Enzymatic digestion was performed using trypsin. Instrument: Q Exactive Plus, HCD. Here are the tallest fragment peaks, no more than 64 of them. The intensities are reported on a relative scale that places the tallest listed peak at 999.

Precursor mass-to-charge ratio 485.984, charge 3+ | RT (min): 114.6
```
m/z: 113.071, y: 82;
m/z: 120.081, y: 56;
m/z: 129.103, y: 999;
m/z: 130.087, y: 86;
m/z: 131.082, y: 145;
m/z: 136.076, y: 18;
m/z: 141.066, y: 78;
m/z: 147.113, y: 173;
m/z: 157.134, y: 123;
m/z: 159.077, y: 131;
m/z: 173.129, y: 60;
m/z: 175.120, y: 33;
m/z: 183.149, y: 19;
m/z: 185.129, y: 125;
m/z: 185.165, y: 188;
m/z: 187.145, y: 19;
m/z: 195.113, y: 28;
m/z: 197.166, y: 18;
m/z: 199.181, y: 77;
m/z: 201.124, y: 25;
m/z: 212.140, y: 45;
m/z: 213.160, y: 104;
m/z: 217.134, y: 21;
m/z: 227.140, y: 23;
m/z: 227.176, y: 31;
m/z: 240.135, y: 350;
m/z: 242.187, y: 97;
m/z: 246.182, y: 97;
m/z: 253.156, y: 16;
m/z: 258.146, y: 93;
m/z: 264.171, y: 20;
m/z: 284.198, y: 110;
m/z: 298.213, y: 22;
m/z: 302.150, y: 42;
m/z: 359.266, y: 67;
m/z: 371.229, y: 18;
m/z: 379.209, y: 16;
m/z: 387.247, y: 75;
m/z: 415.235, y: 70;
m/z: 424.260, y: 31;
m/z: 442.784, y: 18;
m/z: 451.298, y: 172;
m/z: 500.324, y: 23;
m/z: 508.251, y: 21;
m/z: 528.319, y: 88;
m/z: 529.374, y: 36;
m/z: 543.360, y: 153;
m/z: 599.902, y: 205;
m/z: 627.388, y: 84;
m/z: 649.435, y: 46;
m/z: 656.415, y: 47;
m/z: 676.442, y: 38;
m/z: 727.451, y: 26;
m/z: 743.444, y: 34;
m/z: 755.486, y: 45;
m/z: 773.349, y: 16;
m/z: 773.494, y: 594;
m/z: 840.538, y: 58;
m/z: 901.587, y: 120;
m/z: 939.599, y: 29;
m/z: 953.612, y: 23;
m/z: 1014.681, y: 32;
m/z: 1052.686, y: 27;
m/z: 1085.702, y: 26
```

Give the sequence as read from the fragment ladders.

From precursor m/z 485.984 and charge 3+, the neutral mass comes to 1454.930 Da.

y series, read from the C-terminus, starting from water plus a proton (19.018):
y1 147.113: +128.095 = K
y2 246.182: +99.069 = V
y3 359.266: +113.084 = L/I
y5 529.374: +170.108 = possibly A + V, or G + L/I (order not shown)
y6 676.442: +147.068 = F
y7 773.494: +97.052 = P
y8 901.587: +128.093 = K
y9 1014.681: +113.094 = L/I
y10 1085.702: +71.021 = A
Last y ion to MH+: 370.24 = unidentified residues

From a start of one proton (1.007), the b ions read from the N-terminal end:
b2 159.077: +158.070 = possibly A + S, or G + T (order not shown)
b3 258.146: +99.069 = V
b4 371.229: +113.083 = L/I

Reading, N- to C-terminus: [158.070]VLALKPF[170.108]LVK (unresolved stretches are given as masses). Each L may be isoleucine.

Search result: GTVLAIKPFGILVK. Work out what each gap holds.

158.070 Da is GT, whose residues add up to 158.069.
170.108 Da is GI, whose residues add up to 170.106.
The whole peptide comes to 1454.922 Da, against 1454.930 measured.

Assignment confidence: 99%
Interpreted peaks:
147.113  y1
246.182  y2
359.266  y3
529.374  y5
676.442  y6
773.494  y7
387.247  y7^2
901.587  y8
451.298  y8^2
1014.681  y9
1085.702  y10
543.360  y10^2
599.902  y11^2
649.435  y12^2
159.077  b2
258.146  b3
371.229  b4
129.103  y1-H2O
130.087  y1-NH3
442.784  y8-NH3^2
141.066  b2-H2O
240.135  b3-H2O
424.260  b5-H2O
131.082  a2
157.134  int. LA-CO
173.129  int. TV-CO
185.129  int. LA
185.165  int. VL-CO
199.181  int. IL-CO
201.124  int. TV
213.160  int. VL
227.176  int. IL
242.187  int. IK
284.198  int. VLA
298.213  int. LAI
302.150  int. PFG
415.235  int. PFGI
528.319  int. PFGIL
627.388  int. PFGILV
120.081  imm F